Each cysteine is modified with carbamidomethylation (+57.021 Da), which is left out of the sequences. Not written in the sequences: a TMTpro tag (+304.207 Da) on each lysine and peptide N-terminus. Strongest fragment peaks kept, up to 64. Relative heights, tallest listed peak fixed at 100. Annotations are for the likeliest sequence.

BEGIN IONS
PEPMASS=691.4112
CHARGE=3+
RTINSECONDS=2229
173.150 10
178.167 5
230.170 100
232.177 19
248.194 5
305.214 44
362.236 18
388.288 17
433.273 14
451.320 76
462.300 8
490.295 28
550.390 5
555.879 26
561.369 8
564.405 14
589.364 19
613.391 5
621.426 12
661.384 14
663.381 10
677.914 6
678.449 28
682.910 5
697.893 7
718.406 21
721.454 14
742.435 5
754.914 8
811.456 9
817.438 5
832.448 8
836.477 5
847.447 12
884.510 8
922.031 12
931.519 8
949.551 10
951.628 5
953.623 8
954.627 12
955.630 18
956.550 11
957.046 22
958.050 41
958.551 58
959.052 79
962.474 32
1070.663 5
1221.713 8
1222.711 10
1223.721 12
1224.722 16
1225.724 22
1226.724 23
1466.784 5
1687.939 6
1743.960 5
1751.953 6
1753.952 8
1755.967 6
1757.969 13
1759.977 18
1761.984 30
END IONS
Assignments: 451.32: y1 +K, 564.41: y2 +I, 621.43: y3 +G, 678.45: y4 +G, 555.88: y5 2+ +K, 613.39: y6 2+ +D, 677.91: y7 2+ +E, 742.44: y8 2+ +E, 362.24: b1 +G, 490.30: b2 +Q, 589.36: b3 +V, 718.41: b4 +E, 847.45: b5 +E, 962.47: b6 +D, 697.89: b7 2+ +K, 754.91: b9 2+ +GG, 811.46: b10 2+ +I, 462.30: a2, 561.37: a3, 305.21: tag ion
Ranking:
* GQVEEDKGGIK	0.99
Elemental formula: C72[13C]21H157N17[15N]6O28 | Residues whose order the peaks leave open: none

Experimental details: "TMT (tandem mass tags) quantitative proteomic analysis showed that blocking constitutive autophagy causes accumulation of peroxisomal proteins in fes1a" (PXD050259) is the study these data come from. In terms of species, the sample is from Arabidopsis thaliana. Experimental condition: material: seedlings; medium: MS solid medium. The digesting enzyme was trypsin. Mass spectrometer Q Exactive HF, fragmentation HCD.